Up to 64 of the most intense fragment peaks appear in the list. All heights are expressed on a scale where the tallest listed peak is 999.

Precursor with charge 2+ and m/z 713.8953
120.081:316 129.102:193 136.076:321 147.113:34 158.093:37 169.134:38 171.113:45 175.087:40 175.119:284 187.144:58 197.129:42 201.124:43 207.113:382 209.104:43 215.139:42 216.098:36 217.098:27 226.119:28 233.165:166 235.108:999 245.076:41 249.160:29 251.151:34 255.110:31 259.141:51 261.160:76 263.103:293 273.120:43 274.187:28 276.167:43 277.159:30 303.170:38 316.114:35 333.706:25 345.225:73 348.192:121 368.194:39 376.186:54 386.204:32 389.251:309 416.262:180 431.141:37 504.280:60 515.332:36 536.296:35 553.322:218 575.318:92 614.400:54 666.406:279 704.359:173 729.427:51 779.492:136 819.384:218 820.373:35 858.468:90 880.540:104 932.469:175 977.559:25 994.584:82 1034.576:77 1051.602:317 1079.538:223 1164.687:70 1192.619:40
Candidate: DFLGNTILHAAVR
Est. probability: 0.99
Molecular formula: C64H103N19O18 | Mass error: +2.2 ppm | Bond coverage: 11 of 12 | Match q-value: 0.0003 | Source protein: Ankyrin repeat protein (TDE_2693, Q73J83) | Residues: 611-623 | Taxon: Treponema denticola | Precursor neutral mass: 1425.776 Da | Order not shown by the fragments: D1-F2
Peak assignments:
* 235.108 = a2
* 1051.602 = y10
* 120.081 = imm. F
* 263.103 = b2
* 175.119 = y1
* 666.406 = y6
* 553.322 = y5
* 416.262 = y4
* 233.165 = int(FL-CO)
* 779.492 = y7
* 348.192 = a3
* 880.540 = y8
* 994.584 = y9
* 1034.576 = y10-NH3
* 261.160 = int(FL)
* 345.225 = y3
* 1164.687 = y11
* 187.144 = int(TI-CO)
* 376.186 = b3
* 171.113 = int(LG)
* 273.120 = int(GNT)
* 209.104 = int(HA)
* 197.129 = int(TI-H2O)
* 215.139 = int(TI)
* 158.093 = y1-NH3
* 216.098 = int(NT)
* 536.296 = y5-NH3
* 251.151 = int(LH)
* 386.204 = int(LGNT)
* 255.110 = int(GNT-H2O)
* 274.187 = y2
* 977.559 = y9-NH3
* 333.706 = y6(2+)
Looks chimeric with: VKPVTVTGSSLTIEDVVAVAR (3+), giving y5 515.332, y6 614.400, y7 729.427, y8 858.468

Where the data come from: Sample source (organism): Treponema denticola ATCC 35405. Sample details: strain: ATCC 35405. Cleaved with trypsin. Acquired on Q Exactive with HCD.